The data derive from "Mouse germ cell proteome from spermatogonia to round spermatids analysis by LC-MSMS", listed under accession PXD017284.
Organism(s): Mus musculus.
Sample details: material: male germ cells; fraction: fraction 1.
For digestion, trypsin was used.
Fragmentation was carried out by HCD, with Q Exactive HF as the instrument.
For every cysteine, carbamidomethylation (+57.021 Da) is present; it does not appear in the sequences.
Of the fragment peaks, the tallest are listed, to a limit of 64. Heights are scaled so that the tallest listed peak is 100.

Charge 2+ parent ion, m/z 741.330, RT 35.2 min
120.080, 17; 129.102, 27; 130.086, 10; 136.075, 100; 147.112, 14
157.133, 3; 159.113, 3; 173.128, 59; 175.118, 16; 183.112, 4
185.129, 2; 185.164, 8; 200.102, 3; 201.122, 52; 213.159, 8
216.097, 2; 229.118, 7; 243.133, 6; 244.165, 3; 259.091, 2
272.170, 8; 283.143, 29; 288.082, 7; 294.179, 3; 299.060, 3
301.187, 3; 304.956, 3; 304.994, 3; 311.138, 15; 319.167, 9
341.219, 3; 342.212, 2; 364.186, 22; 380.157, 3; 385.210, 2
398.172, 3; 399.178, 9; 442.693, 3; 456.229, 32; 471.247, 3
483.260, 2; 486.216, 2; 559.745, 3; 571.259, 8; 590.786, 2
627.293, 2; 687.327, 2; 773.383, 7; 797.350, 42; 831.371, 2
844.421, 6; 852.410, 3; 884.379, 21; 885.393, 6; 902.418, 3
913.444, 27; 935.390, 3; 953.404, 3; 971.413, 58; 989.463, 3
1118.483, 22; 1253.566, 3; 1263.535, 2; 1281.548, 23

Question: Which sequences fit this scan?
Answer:
#1 SIYFSSPEDHSGR	near certain, 99%

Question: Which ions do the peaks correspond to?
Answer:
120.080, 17 imm(F); 129.102, 27 ?; 130.086, 10 ?; 136.075, 100 imm(Y); 147.112, 14 ?
157.133, 3 ?; 159.113, 3 ?; 173.128, 59 a2; 175.118, 16 y1; 183.112, 4 b2-H2O
185.129, 2 ?; 185.164, 8 ?; 200.102, 3 ?; 201.122, 52 b2; 213.159, 8 ?
216.097, 2 ?; 229.118, 7 ?; 243.133, 6 ?; 244.165, 3 ?; 259.091, 2 ?
272.170, 8 ?; 283.143, 29 int(YF-CO); 288.082, 7 ?; 294.179, 3 ?; 299.060, 3 ?
301.187, 3 ?; 304.956, 3 ?; 304.994, 3 ?; 311.138, 15 int(YF); 319.167, 9 y3
341.219, 3 ?; 342.212, 2 ?; 364.186, 22 b3; 380.157, 3 int(YFS-H2O); 385.210, 2 ?
398.172, 3 int(YFS); 399.178, 9 y7 2+; 442.693, 3 y8 2+; 456.229, 32 y4; 471.247, 3 ?
483.260, 2 ?; 486.216, 2 y9 2+; 559.745, 3 y10 2+; 571.259, 8 y5; 590.786, 2 ?
627.293, 2 ?; 687.327, 2 ?; 773.383, 7 ?; 797.350, 42 y7; 831.371, 2 ?
844.421, 6 ?; 852.410, 3 ?; 884.379, 21 y8; 885.393, 6 ?; 902.418, 3 ?
913.444, 27 ?; 935.390, 3 ?; 953.404, 3 y9-H2O; 971.413, 58 y9; 989.463, 3 ?
1118.483, 22 y10; 1253.566, 3 ?; 1263.535, 2 y11-H2O; 1281.548, 23 y11

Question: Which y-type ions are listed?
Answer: y1, y3, y4, y5, y7, y8, y9, y10 and y11.

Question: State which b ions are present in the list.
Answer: b2 and b3.